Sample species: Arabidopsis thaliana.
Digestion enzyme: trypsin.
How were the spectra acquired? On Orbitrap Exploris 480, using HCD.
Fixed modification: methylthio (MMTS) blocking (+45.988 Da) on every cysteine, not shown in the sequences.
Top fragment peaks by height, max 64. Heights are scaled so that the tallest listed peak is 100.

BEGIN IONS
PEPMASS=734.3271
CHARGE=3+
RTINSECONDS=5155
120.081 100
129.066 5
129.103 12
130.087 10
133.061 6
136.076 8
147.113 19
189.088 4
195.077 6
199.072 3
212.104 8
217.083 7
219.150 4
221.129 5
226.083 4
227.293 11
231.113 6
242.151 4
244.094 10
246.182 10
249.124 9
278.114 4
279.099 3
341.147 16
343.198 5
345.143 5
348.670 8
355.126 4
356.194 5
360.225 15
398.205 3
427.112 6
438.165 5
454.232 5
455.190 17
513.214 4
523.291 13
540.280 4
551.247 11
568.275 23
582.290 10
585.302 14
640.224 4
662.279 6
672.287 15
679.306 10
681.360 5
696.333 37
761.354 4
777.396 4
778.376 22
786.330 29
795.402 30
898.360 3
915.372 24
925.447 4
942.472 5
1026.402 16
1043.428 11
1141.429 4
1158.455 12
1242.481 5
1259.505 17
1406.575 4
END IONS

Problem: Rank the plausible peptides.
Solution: NPENLQVFTDQENCYNVK
How sure: almost certain, 99%

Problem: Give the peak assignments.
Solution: {"imm(F)": 120.081, "b6": 696.333, "b7": 795.402, "y6": 786.330, "y7": 915.372, "b5": 568.275, "b7-NH3": 778.376, "y1": 147.113, "b4": 455.190, "y10": 1259.505, "y8-NH3": 1026.402, "b3": 341.147, "y3": 360.225, "y5": 672.287, "y4": 523.291, "y9": 1158.455, "y1-H2O": 129.103, "y8": 1043.428, "b5-NH3": 551.247, "b6-NH3": 679.306, "internal EN": 244.094, "y1-NH3": 130.087, "y2": 246.182, "internal PENLQ": 582.290, "internal FT": 249.124, "imm(Y)": 136.076, "b2": 212.104, "internal TD": 217.083, "b2-NH3": 195.077, "internal FT-H2O": 231.113, "internal NCY": 427.112, "internal FT-CO": 221.129, "internal PENLQV": 681.360, "internal PENL": 454.232, "y10-NH3": 1242.481, "internal NLQ": 356.194, "y3-NH3": 343.198, "internal TDQ": 345.143, "b8": 942.472, "b4-NH3": 438.165, "internal YN": 278.114, "y8-H2O(2+)": 513.214, "internal TD-CO": 189.088, "a5": 540.280, "internal LQ": 242.151, "b7-H2O": 777.396, "y9-NH3": 1141.429, "b8-NH3": 925.447, "internal EN-H2O": 226.083, "y11": 1406.575, "internal TD-H2O": 199.072}

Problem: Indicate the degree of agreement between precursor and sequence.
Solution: Calc. m/z 734.3261, error +1.3 ppm.